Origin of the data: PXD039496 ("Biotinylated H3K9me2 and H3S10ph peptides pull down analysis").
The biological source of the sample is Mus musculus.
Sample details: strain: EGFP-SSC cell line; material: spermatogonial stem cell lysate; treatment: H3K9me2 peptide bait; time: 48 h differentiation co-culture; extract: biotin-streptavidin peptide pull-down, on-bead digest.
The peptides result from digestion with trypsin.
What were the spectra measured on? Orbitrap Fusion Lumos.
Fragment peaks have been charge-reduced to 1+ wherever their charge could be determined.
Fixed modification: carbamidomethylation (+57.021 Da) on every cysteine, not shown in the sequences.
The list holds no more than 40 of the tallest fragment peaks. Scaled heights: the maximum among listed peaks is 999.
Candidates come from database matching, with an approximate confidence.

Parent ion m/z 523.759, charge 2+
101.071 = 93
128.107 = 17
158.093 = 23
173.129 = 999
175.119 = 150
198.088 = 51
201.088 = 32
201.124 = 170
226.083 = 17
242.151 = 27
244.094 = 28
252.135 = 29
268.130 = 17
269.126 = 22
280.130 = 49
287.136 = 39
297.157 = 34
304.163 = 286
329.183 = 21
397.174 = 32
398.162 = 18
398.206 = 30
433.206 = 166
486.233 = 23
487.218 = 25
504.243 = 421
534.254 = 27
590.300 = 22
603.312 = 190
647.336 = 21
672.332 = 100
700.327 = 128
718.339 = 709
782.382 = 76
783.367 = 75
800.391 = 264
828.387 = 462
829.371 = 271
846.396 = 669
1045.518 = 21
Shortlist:
1. SLQS[Formyl]VAEER (prob. 90%)
Modified residues: formylation on S4; Chemical formula: C42H71N13O18; Calculated monoisotopic mass: 1045.5040 Da; Intensity explained: 85%; Cleavages seen: 7 of 8; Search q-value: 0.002; Measured neutral mass: 1045.503 Da; Order not fixed by the main ion series: S1-L2
Labelled peaks: Imm-Q = 101.071, y1-NH3 = 158.093, a2 = 173.129, y1 = 175.119, internal-AE = 201.088, b2 = 201.124, internal-QS[Formyl]-H2O = 226.083, internal-LQ = 242.151, internal-QS[Formyl] = 244.094, y2-NH3 = 287.136, y2 = 304.163, b3 = 329.183, y3 = 433.206, y4-H2O = 486.233, y4-NH3 = 487.218, y4 = 504.243, y5 = 603.312, y6-H2O = 700.327, y6 = 718.339, y7-H2O = 828.387, y7-NH3 = 829.371, y7 = 846.396